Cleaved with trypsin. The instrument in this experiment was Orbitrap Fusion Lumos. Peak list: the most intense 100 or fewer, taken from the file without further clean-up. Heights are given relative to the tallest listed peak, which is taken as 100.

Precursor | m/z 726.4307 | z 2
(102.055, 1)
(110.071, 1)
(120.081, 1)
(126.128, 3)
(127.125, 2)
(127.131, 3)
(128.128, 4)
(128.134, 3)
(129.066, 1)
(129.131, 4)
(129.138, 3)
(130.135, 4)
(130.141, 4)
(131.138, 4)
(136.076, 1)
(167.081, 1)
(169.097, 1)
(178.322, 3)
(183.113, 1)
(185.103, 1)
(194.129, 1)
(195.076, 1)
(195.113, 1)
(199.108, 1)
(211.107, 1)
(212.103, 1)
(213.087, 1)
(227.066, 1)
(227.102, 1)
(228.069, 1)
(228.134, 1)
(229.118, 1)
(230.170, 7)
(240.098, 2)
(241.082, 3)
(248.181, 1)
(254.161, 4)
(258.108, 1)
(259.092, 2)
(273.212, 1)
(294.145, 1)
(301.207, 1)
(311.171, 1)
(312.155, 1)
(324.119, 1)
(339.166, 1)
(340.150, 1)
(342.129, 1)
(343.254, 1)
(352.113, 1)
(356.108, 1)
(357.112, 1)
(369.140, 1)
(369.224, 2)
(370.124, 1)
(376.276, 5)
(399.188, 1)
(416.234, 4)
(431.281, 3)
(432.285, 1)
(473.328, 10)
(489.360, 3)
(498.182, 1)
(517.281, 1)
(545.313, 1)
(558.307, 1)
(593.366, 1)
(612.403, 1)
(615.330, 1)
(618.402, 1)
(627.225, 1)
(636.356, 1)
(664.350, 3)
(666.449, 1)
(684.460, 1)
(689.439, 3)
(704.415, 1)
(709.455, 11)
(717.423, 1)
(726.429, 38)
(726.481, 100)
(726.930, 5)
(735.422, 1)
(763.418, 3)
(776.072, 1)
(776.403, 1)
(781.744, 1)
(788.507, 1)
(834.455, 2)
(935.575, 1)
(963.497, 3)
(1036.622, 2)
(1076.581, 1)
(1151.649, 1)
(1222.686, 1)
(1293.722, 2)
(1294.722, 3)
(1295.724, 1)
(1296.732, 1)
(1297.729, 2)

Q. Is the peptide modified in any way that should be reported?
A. Yes. Modification list: a TMT 6/10/11-plex tag on the N-terminus, deamidation on N2 and a TMT 6/10/11-plex tag on K9.

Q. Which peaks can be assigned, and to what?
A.
E immonium 102.055
F immonium 120.081
reporter 126.128
reporter 127.125
reporter 127.131
reporter 128.128
reporter 128.134
reporter 129.131
reporter 129.138
reporter 130.135
reporter 130.141
reporter 131.138
tag ion 230.170
a1 273.212
b1 301.207
y1 376.276
b2 416.234
y2 489.360
b3 517.281
y3 618.402
a4 636.356
b4 664.350
y4 689.439
prec-H2O²⁺ 717.423
prec²⁺ 726.429
prec²⁺+i 726.930
a5 735.422
b5 763.418
y5 788.507
b6 834.455
y6 935.575
b7 963.497
y7 1036.622
b8 1076.581
y8 1151.649

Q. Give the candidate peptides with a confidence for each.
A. [TMT6plex]-AN[Deamidated]TFVAELK[TMT6plex]
Certainty: 0.99

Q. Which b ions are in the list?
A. b1, b2, b3, b4, b5, b6, b7 and b8.